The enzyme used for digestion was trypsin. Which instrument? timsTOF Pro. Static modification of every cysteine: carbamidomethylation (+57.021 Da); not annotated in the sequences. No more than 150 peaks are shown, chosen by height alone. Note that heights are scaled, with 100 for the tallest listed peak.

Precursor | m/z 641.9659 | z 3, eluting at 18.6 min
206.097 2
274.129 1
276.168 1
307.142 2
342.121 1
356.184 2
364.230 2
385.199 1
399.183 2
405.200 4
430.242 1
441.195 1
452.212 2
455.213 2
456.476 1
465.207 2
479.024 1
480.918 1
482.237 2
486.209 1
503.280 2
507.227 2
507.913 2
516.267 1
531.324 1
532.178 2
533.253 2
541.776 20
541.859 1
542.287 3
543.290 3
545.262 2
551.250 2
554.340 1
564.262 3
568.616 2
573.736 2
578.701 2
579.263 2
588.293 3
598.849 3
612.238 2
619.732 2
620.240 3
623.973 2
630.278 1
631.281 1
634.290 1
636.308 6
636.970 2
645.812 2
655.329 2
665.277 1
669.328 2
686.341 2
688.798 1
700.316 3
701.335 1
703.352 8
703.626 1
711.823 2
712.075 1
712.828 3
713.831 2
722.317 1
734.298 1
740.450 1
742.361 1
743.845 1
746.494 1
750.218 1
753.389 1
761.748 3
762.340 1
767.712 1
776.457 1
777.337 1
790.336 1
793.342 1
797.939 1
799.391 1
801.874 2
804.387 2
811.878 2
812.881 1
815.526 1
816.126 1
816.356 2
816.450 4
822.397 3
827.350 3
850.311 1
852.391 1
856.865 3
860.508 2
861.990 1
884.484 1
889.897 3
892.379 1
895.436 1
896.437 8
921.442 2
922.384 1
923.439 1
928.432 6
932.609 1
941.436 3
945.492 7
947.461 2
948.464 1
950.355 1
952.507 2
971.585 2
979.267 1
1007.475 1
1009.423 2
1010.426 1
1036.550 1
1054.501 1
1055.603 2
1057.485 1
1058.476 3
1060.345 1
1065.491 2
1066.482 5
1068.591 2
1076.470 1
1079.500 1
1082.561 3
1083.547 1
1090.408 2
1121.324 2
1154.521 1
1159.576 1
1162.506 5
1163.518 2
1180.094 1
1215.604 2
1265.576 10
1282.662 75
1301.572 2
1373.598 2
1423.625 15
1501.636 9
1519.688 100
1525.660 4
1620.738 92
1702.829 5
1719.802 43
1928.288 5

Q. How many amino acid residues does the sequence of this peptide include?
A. 17 residues.

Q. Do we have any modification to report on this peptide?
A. No.

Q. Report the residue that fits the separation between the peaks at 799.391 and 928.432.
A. A residue mass of 129.043, that of glutamate (E), matches the observed gap of 129.041.

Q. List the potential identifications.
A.
#1 GFVTPDEIHEVHGTEEK | 0.98

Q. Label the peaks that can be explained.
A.
1519.688 → b(14)
1620.738 → y(14)
1719.802 → y(15)
928.432 → y(8)
405.200 → y(3)
700.316 → y(6)
533.253 → y(9)^2
1065.491 → y(9)
711.823 → y(12)^2
801.874 → y(14)-H2O^2
545.262 → y(5)-H2O
455.213 → internal-PDEI
799.391 → y(7)
276.168 → a(3)

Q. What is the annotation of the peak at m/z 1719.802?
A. m/z 1719.802 is identified as y(15), representing the last 15 residues (VTPDEIHEVHGTEEK), charge 1+.

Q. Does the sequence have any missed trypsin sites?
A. There are none.

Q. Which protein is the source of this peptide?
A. Mannan polymerase II complex ANP1 subunit (PDIGIT_LOCUS1932, A0A9W4U670), residues 506 to 522.